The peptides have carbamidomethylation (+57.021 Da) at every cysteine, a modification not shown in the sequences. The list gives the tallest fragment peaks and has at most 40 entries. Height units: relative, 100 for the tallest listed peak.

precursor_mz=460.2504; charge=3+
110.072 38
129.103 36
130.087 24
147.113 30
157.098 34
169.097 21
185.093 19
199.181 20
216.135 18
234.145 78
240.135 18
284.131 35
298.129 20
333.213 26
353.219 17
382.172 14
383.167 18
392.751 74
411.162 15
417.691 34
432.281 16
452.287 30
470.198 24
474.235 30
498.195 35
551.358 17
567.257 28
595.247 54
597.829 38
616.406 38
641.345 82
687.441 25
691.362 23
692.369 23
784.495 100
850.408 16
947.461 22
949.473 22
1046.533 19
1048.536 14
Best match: PSSEGHPAALVVSK
Confidence: almost certain, 99%
Lower-ranked matches: -
Mods: none
Elemental formula: C60H99N17O20
Monoisotopic mass: 1377.7252 Da
Mass error: +3.0 ppm
Cleavages seen: 10 of 13
Residues the ladder does not order: S3-H6
What each peak is: 147.113 = y1 | 234.145 = y2 | 333.213 = y3 | 432.281 = y4 | 616.406 = y6 | 687.441 = y7 | 784.495 = y8 | 392.751 = y8^2+ | 597.829 = y12^2+ | 641.345 = y13^2+ | 185.093 = b2 | 595.247 = b6 | 298.129 = b6^2+ | 382.172 = b8^2+ | 417.691 = b9^2+ | 947.461 = b10 | 474.235 = b10^2+ | 1046.533 = b11 | 129.103 = y1-18 | 130.087 = y1-17 | 216.135 = y2-18 | 157.098 = a2 | 567.257 = a6 | 169.097 = internal-PA | 240.135 = internal-PAA | 353.219 = internal-PAAL | 411.162 = internal-SEGH | 452.287 = internal-PAALV | 551.358 = internal-PAALVV | 110.072 = imm. H

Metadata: Organism(s): Homo sapiens. Precursor fragmentation: HCD.